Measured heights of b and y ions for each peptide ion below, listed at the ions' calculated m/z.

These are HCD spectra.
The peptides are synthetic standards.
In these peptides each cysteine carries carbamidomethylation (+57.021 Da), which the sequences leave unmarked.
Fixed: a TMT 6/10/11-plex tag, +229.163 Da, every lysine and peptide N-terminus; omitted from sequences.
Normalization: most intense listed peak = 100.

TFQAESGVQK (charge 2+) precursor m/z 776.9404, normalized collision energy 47
m/z 331.218 (I=100) [b1]; m/z 606.345 (I=64) [b3]; m/z 478.286 (I=53) [b2]; m/z 376.276 (I=52) [y1]
m/z 504.334 (I=27) [y2]; m/z 677.382 (I=22) [b4]; m/z 806.425 (I=18) [b5]; m/z 950.478 (I=13) [b7]
m/z 747.456 (I=11) [y5]; m/z 660.424 (I=9) [y4]; m/z 893.457 (I=8) [b6]; m/z 603.403 (I=4) [y3]
m/z 947.536 (I=4) [y7]; m/z 876.499 (I=2) [y6]

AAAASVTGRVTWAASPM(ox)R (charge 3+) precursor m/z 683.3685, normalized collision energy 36
m/z 815.449 (I=100) [b15²⁺]; m/z 175.119 (I=71) [y1]; m/z 771.933 (I=71) [b14²⁺]; m/z 801.467 (I=71) [b7]
m/z 736.415 (I=57) [b13²⁺]; m/z 507.798 (I=43) [b9²⁺]; m/z 601.351 (I=43) [b5]; m/z 700.419 (I=43) [b6]
m/z 301.207 (I=29) [b1]; m/z 372.244 (I=29) [b2]; m/z 514.319 (I=29) [b4]; m/z 700.896 (I=29) [b12²⁺]
m/z 443.282 (I=14) [b3]; m/z 858.488 (I=14) [b8]

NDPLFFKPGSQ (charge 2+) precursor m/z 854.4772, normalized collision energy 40
m/z 459.240 (I=100) [b2]; m/z 344.213 (I=25) [b1]; m/z 388.183 (I=14) [y4]; m/z 816.445 (I=12) [b5]
m/z 669.377 (I=11) [b4]; m/z 745.441 (I=9) [y5]; m/z 556.293 (I=5) [b3]; m/z 660.889 (I=5) [b7²⁺]
m/z 963.514 (I=5) [b6]; m/z 234.108 (I=4) [y2]; m/z 147.076 (I=3) [y1]; m/z 291.130 (I=3) [y3]
m/z 892.509 (I=3) [y6]; m/z 1249.714 (I=3) [y9]; m/z 1039.577 (I=2) [y7]

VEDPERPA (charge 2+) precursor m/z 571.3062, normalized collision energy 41
m/z 569.304 (I=100) [y5]; m/z 573.308 (I=92) [b3]; m/z 187.108 (I=17) [y2]; m/z 458.281 (I=15) [b2]
m/z 329.239 (I=10) [b1]; m/z 343.209 (I=8) [y3]; m/z 799.404 (I=8) [b5]; m/z 478.256 (I=5) [b6²⁺]
m/z 684.331 (I=4) [y6]; m/z 670.361 (I=3) [b4]; m/z 813.374 (I=2) [y7]

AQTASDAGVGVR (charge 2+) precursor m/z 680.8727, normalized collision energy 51
m/z 175.119 (I=100) [y1]; m/z 558.336 (I=60) [y6]; m/z 301.207 (I=54) [b1]; m/z 803.410 (I=48) [b6]
m/z 429.266 (I=42) [b2]; m/z 530.314 (I=30) [b3]; m/z 601.351 (I=15) [b4]; m/z 931.468 (I=14) [b8]
m/z 874.447 (I=11) [b7]; m/z 331.209 (I=10) [y3]; m/z 430.277 (I=10) [y4]; m/z 487.299 (I=7) [y5]
m/z 932.480 (I=7) [y10]; m/z 688.383 (I=6) [b5]; m/z 274.187 (I=5) [y2]; m/z 673.363 (I=3) [y7]
m/z 760.395 (I=3) [y8]; m/z 831.432 (I=3) [y9]

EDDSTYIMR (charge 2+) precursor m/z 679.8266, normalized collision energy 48
m/z 175.119 (I=100) [y1]; m/z 589.267 (I=74) [b3]; m/z 676.299 (I=38) [b4]; m/z 777.346 (I=34) [b5]
m/z 474.240 (I=29) [b2]; m/z 770.387 (I=24) [y6]; m/z 359.213 (I=20) [b1]; m/z 306.159 (I=19) [y2]
m/z 885.413 (I=10) [y7]; m/z 419.243 (I=8) [y3]; m/z 582.307 (I=7) [y4]; m/z 940.410 (I=7) [b6]
m/z 683.354 (I=5) [y5]; m/z 1000.440 (I=5) [y8]

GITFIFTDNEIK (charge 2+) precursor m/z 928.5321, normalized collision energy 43
m/z 501.323 (I=100) [b3]; m/z 648.392 (I=99) [b4]; m/z 287.192 (I=98) [b1]; m/z 376.276 (I=90) [y1]
m/z 400.276 (I=77) [b2]; m/z 761.476 (I=53) [b5]; m/z 489.360 (I=42) [y2]; m/z 732.445 (I=26) [y4]
m/z 908.544 (I=15) [b6]; m/z 948.520 (I=13) [y6]; m/z 1124.619 (I=11) [b8]; m/z 1095.588 (I=10) [y7]
m/z 618.402 (I=9) [y3]; m/z 847.472 (I=7) [y5]; m/z 1009.592 (I=3) [b7]; m/z 1208.672 (I=3) [y8]
m/z 1238.662 (I=3) [b9]; m/z 1355.741 (I=3) [y9]; m/z 1367.704 (I=3) [b10]